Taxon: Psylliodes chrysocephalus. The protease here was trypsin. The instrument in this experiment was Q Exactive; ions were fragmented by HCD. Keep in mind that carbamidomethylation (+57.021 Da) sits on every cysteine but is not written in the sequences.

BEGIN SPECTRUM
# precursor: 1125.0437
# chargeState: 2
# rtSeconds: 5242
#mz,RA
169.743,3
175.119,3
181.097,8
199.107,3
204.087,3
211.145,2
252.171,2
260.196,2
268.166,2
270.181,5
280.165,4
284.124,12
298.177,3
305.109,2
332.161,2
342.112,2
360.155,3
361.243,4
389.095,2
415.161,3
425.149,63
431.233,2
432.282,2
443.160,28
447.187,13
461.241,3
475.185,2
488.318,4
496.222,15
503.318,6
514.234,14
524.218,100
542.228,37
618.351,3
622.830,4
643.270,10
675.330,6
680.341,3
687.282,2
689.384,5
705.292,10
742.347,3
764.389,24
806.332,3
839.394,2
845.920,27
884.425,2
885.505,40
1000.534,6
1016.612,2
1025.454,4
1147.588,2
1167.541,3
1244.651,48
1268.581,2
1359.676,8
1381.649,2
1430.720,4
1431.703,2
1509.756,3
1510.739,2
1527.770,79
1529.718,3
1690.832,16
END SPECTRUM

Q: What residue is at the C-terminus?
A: K = lysine.

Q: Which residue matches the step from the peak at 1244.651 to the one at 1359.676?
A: The spacing of 115.025 matches aspartate (D), whose residue mass is 115.027.

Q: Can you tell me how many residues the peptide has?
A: Number of residues: 21.

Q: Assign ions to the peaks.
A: internal-TP-18 = 181.097, internal-TP = 199.107, y2 = 260.196, internal-PVA = 268.166, internal-PTV-18 = 280.165, internal-PAD = 284.124, internal-PTV = 298.177, internal-YPA = 332.161, internal-DPF = 360.155, y3 = 361.243, y4 = 432.282, internal-YPAD = 447.187, internal-PTVY = 461.241, internal-DPFD = 475.185, y5 = 503.318, y6 = 618.351, y12^2 = 622.830, internal-PADPFD = 643.270, y13^2 = 680.341, y7 = 689.384, y15^2 = 764.389, y16^2 = 845.920, y9 = 885.505, y10 = 1000.534, y12 = 1244.651, y13 = 1359.676, y14 = 1430.720, y15-18 = 1509.756, y15-17 = 1510.739, y15 = 1527.770, y16 = 1690.832

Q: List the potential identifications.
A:
1. CTPTVYPADPFDPVADAATLK 99%

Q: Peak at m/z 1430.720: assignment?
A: The peak at m/z 1430.720 is assigned to y14, which represents the last 14 residues (ADPFDPVADAATLK), charge 1+.

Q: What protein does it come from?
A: Annexin (PSYICH_LOCUS8750, A0A9P0GAD9), residues 11 to 31.